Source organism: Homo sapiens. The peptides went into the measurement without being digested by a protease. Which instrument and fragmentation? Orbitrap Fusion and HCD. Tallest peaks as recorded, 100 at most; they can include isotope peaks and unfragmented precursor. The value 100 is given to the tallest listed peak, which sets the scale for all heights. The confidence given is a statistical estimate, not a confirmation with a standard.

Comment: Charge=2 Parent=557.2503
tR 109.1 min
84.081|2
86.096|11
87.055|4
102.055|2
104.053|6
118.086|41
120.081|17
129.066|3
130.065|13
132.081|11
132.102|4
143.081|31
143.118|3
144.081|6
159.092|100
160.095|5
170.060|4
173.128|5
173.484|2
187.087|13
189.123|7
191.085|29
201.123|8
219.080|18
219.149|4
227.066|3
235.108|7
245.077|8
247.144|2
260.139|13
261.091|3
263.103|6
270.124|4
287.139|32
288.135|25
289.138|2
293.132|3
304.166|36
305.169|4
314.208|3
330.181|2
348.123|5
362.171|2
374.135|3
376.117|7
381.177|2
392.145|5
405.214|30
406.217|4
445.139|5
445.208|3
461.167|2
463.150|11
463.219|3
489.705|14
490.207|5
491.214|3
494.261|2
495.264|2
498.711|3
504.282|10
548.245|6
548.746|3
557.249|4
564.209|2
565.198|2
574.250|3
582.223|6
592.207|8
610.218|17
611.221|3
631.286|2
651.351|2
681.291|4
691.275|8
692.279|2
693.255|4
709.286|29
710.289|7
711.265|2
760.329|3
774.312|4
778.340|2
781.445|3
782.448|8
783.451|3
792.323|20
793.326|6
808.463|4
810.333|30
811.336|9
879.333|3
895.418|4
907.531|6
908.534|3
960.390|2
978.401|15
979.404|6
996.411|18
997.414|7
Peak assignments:
- y1 +V, 118.086
- y2 +W, 304.166
- y3 +T, 405.214
- y4 +V, 504.282
- y5 +F, 651.351
- y7 +ED, 895.418
- b2 +SM, 219.080
- b3 +E, 348.123
- b4 +D, 463.150
- b5 +F, 610.218
- b6 +V, 709.286
- b7 +T, 810.333
- b8 +W, 996.411
- b4-H2O, 445.139
- b5-H2O, 592.207
- b6-H2O, 691.275
- b7-H2O, 792.323
- b8-H2O, 978.401
- a2, 191.085
- a5, 582.223
- a6, 681.291
- precursor-H2O++, 548.245
- precursor++, 557.249
- int. VT-CO, 173.128
- int. VT, 201.123
- int. FV-CO, 219.149
- int. ED-H2O, 227.066
- int. DF-CO, 235.108
- int. ED, 245.077
- int. FV, 247.144
- int. TW-CO, 260.139
- int. ME, 261.091
- int. DF, 263.103
- int. TW-H2O, 270.124
- int. TW, 288.135
- int. DFV, 362.171
- int. EDF-H2O, 374.135
- int. MED, 376.117
- int. EDF, 392.145
- int. DFVT, 463.219
- int. EDFV, 491.214
- imm(E), 102.055
- imm(M), 104.053
- imm(F), 120.081
- imm(W), 159.092
- imm(W) M+1, 160.095
- int. TW M+1, 289.138
- y2 M+1, 305.169
- y3 M+1, 406.217
- precursor-H2O++ M+1, 548.746
- b5 M+1, 611.221
- b6-H2O M+1, 692.279
- b6 M+1, 710.289
- b7-H2O M+1, 793.326
- b7 M+1, 811.336
- b8-H2O M+1, 979.404
- b8 M+1, 997.414
Assignment: SMEDFVTWV
Estimated probability: 0.99
Not ruled out: none
Mass error: +1.1 ppm | Order not shown by the fragments: S1-M2